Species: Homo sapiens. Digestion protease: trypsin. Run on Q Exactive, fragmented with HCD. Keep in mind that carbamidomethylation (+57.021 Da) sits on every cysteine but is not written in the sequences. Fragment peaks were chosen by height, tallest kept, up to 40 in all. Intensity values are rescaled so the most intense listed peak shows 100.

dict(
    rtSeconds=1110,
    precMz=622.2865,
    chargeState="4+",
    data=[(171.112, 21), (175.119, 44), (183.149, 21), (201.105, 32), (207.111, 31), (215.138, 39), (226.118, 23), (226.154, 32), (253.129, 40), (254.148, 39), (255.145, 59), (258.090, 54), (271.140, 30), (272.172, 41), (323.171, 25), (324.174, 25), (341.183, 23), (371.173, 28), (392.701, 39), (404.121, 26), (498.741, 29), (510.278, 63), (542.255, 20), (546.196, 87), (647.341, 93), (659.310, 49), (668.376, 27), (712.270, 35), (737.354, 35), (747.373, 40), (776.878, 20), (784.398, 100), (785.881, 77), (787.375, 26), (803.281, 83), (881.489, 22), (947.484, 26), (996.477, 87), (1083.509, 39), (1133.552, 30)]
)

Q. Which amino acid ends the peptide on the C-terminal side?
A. H, histidine.

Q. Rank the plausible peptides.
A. AAQCDPCIPGVSFSPDHHTRPH (99%)

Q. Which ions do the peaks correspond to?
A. 253.129 is y2 | 254.148 is PGV internal | 258.090 is PC internal | 271.140 is b3 | 324.174 is y5++ | 341.183 is PGVS internal | 371.173 is PCI internal | 392.701 is y6++ | 404.121 is QCD internal | 498.741 is y8++ | 510.278 is y4 | 542.255 is y9++ | 546.196 is b5 | 647.341 is y5 | 659.310 is y11++ | 737.354 is y13++ | 776.878 is y14-H2O++ | 784.398 is y6 | 785.881 is y14++ | 803.281 is b7 | 996.477 is y8 | 1083.509 is y9

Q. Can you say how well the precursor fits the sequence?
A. theoretical_mz=622.2827; error=+6.2 ppm.